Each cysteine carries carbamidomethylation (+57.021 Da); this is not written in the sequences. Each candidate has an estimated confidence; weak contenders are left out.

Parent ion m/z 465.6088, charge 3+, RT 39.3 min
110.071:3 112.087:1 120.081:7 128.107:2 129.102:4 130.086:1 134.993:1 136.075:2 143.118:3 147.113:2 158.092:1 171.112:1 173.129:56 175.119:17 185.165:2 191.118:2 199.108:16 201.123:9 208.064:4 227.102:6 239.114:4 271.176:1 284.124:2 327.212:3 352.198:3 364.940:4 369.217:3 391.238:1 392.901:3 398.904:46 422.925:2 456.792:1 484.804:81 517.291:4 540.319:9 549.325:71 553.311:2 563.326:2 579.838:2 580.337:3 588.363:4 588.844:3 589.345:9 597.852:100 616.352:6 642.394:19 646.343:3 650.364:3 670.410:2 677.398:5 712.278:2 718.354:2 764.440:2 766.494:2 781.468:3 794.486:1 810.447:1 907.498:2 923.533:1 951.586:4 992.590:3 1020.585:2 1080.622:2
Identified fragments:
112.087	imm(R-NH3)
143.118	internal-GI-CO
158.092	y1-NH3
171.112	internal-GI
173.129	a2
175.119	y1
199.108	internal-PE-CO
201.123	b2
227.102	internal-PE
271.176	y2-NH3
284.124	internal-PEG
327.212	internal-GIR
391.238	y7-NH3++
398.904	y11+++
484.804	y9++
540.319	y10-H2O++
549.325	y10++
553.311	internal-PEGIR
588.844	y11-H2O++
597.852	y11++
642.394	y6
650.364	internal-PEGIRP
781.468	y7-NH3
907.498	b9
1080.622	y10-NH3
Top hit: SLPEGIRPGTVLR, 99%
Formula: C61H107N19O18
Calculated mass: 1393.8041 Da
Error: +0.3 ppm
Matched intensity: 80%
Cleavages seen: 6 of 12
Stretches of unproven order: S1-L2, G5-R7, P8-G9, T10-L12

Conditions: Taxon: Homo sapiens. MS/MS fragmentation: HCD.